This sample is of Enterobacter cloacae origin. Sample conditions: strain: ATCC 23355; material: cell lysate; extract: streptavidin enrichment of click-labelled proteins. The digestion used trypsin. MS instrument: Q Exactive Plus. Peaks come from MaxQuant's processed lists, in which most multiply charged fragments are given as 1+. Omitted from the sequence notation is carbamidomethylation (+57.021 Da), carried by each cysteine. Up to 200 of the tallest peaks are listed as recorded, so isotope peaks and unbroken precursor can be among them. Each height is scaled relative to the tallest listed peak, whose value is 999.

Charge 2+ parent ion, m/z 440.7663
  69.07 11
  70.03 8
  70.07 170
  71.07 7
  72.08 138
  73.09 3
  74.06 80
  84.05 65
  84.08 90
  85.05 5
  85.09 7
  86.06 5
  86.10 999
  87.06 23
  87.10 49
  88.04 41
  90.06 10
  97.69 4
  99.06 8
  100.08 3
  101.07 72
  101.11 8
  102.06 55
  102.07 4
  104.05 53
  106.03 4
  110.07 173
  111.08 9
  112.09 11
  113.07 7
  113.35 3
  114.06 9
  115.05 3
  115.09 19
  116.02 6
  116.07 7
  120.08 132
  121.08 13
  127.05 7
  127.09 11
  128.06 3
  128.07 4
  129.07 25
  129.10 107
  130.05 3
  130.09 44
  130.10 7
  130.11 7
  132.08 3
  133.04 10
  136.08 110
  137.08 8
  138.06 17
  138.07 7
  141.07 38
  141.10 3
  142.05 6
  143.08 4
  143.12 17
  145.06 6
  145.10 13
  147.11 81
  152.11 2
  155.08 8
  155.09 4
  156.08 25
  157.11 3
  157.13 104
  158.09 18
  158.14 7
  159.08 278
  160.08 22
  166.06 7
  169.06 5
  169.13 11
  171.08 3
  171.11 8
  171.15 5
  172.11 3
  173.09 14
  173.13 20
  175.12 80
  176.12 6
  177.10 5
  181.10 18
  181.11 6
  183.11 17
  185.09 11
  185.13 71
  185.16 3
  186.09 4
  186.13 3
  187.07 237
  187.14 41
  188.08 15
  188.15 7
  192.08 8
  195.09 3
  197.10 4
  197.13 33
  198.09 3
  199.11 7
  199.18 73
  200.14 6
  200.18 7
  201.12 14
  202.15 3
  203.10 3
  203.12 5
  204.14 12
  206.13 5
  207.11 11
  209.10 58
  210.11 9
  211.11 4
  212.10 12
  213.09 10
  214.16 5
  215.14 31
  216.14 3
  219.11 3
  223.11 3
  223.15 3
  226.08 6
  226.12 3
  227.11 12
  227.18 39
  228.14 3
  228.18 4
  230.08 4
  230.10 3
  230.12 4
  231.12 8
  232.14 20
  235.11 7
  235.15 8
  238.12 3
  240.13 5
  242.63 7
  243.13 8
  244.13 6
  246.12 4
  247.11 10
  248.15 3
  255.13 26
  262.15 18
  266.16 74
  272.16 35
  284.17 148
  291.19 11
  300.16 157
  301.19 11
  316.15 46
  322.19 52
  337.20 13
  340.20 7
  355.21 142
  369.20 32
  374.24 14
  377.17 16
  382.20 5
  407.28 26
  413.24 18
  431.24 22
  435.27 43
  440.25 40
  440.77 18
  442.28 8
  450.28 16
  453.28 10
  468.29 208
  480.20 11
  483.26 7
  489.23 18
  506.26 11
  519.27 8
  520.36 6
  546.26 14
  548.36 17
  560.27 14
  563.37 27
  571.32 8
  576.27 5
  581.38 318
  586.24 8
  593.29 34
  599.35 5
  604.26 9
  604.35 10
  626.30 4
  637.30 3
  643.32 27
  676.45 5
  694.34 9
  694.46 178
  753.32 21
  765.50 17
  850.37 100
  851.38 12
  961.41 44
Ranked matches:
- DALLIAHK: firm, 99%
Monoisotopic mass: 879.5178 Da; Error: +0.3 ppm; Intensity explained: 60%; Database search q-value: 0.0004; Protein: mannose-1-phosphate guanylyltransferase (HWQ14_12995, A0A7H8UFG3); Location: 325-332; Neutral mass: 879.518 Da; Order not fixed by the main ion series: none
Marked peaks: immonium K-NH3 at 84.08 | immonium K-NH3 13C at 85.09 | immonium L/I at 86.10 | immonium L/I 13C at 87.10 | a1 at 88.04 | immonium K at 101.11 | immonium H at 110.07 | immonium H 13C at 111.08 | y1-H2O at 129.10 | y1-NH3 at 130.09 | y1 at 147.11 | AL-CO internal at 157.13 | AL-CO internal 13C at 158.14 | a2 at 159.08 | a2 13C at 160.08 | b2-H2O at 169.06 | AL internal at 185.13 | AL internal 13C at 186.13 | b2 at 187.07 | b2 13C at 188.08 | LL-CO internal at 199.18 | LL-CO internal 13C at 200.18 | AH internal at 209.10 | AH internal 13C at 210.11 | LL internal at 227.18 | LL internal 13C at 228.18 | y2-H2O at 266.16 | a3 at 272.16 | y2 at 284.17 | y5²⁺ at 291.19 | b3 at 300.16 | IAH internal at 322.19 | y3-H2O at 337.20 | y3 at 355.21 | b4 at 413.24 | LIAH internal at 435.27 | precursor²⁺ at 440.77 | y4-H2O at 450.28 | y4 at 468.29 | y5 at 581.38 | y6 at 694.46 | y7 at 765.50